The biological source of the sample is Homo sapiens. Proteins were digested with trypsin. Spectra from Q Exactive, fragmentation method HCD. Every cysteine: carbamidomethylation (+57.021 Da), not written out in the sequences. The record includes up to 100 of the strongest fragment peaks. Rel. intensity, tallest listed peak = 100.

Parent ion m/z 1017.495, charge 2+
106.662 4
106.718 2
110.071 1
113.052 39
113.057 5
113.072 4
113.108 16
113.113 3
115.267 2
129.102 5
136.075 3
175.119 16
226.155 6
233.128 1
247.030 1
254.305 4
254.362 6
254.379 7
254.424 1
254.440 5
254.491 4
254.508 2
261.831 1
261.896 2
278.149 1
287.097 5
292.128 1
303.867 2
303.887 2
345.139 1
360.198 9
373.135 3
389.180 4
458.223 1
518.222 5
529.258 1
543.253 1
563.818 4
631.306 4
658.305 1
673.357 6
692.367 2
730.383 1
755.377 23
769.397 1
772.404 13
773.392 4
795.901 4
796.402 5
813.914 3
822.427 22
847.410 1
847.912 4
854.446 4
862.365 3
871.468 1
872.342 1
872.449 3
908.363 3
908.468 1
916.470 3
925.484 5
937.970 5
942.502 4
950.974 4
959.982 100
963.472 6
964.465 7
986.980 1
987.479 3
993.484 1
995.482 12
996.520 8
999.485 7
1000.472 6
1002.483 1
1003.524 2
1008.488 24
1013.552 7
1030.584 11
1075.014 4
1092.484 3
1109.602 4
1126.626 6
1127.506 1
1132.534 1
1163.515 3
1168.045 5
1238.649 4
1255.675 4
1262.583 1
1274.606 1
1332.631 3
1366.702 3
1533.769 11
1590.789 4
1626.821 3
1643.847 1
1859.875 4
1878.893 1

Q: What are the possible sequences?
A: DSSTPYQEIAAVPSAGRER - confident

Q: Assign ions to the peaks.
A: 175.119 y_1 | 772.404 y_7 | 871.468 y_8 | 942.502 y_9 | 1013.552 y_10 | 1126.626 y_11 | 563.818 y_11++ | 1255.675 y_12 | 692.367 y_13++ | 1643.847 y_15 | 822.427 y_15++ | 916.470 y_17++ | 959.982 y_18++ | 908.363 b_8 | 1092.484 b_10 | 1163.515 b_11 | 1262.583 b_12 | 1859.875 b_18 | 755.377 y_7-NH3 | 854.446 y_8-NH3 | 925.484 y_9-NH3 | 996.520 y_10-NH3 | 1109.602 y_11-NH3 | 1238.649 y_12-NH3 | 1366.702 y_13-NH3 | 1626.821 y_15-NH3 | 813.914 y_15-NH3++ | 950.974 y_18-H2O++ | 373.135 b_4-H2O | 1008.488 parent-H2O++ | 292.128 int(YQ) | 389.180 int(PYQ) | 518.222 int(PYQE) | 631.306 int(PYQEI) | 136.075 Y immonium

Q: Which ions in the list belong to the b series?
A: b8, b10, b11, b12 and b18.